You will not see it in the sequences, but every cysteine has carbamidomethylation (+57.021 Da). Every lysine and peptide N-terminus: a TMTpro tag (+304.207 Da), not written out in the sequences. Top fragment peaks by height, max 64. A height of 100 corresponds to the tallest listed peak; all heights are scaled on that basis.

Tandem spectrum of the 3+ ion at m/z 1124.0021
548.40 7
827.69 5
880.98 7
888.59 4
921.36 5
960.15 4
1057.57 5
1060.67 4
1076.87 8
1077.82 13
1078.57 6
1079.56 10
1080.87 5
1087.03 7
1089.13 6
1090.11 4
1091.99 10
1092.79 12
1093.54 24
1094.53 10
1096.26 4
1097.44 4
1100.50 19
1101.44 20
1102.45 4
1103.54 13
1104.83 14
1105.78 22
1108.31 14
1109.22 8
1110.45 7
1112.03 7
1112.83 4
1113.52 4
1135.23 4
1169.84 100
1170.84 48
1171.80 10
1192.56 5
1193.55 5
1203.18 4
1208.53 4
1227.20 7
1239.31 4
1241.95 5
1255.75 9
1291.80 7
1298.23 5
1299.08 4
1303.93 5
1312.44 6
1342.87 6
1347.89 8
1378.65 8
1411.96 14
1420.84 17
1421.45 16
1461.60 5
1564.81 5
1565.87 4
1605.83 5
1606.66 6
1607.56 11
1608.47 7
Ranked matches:
* EVIELPVKHPELFEALGIAQPK 99%
PTMs: only the fixed ones
Chemical formula: C139[13C]21H260N30[15N]6O41
Monoisotopic mass: 3368.9893 Da
Matched intensity: 15%
Cleavages seen: 9 of 21
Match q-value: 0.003
From protein: 26S proteasome regulatory subunit 8 (PSMC5, P62195)
Position in protein: 163-184
Measured neutral mass: 3368.984 Da
Matched peaks:
1101.44  y8
1411.96  b20(2+)
1255.75  b17(2+)
1347.89  b19(2+)
1227.20  b16(2+)
548.40  y2
1312.44  b18(2+)
827.69  b9(2+)
1298.23  y18(2+)
1241.95  y17(2+)
888.59  b5
1102.45  y8 iso1

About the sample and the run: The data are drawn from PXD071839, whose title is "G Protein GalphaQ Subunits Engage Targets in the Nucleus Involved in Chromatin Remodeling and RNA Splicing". Sample: Homo sapiens. Biotin labeling (500 µM, 1 h), streptavidin pulldown, on-bead trypsin digestion, TMT10plex labeling, high-pH reversed-phase fractionation into 8 fractions; nano-LC C18 on Orbitrap Fusion with multinotch SPS-MS3; Proteome Discoverer 2.4. Sample details: strain: HEK293A; material: cells; extract: streptavidin pulldown of biotinylated proteins; multiplexed conditions: Galphaq(Q209L)-TurboID, Galphaq(wild type)-TurboID, TurboID-CaaX control. Cleavage enzyme: trypsin. The fragmentation method was CID, and the measurements were made on Orbitrap Fusion. MS2 resolution: low (0.5 m/z tolerance).